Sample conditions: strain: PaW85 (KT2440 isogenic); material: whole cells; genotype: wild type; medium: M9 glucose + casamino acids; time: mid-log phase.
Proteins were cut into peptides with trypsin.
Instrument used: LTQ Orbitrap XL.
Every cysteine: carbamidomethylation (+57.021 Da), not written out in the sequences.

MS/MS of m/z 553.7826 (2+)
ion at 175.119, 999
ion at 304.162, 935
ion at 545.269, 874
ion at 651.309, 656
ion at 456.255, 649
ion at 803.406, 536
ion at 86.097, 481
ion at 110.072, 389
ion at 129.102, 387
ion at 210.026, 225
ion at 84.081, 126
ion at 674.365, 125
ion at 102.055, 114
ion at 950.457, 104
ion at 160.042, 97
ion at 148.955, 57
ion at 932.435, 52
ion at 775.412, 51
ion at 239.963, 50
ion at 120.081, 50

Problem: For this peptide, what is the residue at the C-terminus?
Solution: Arginine, symbol R.

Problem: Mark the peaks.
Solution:
ion	m/z
y1 +R	175.119
y2 +E	304.162
y5 +AFE	651.309
y8 +ALD	950.457
b4	456.255
b6 +AF	674.365
b7 +E	803.406
a7	775.412
prec-17(2+)	545.269
L/I immonium	86.097
E immonium	102.055
F immonium	120.081

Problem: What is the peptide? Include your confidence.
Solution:
1. RALDAFEER (99%)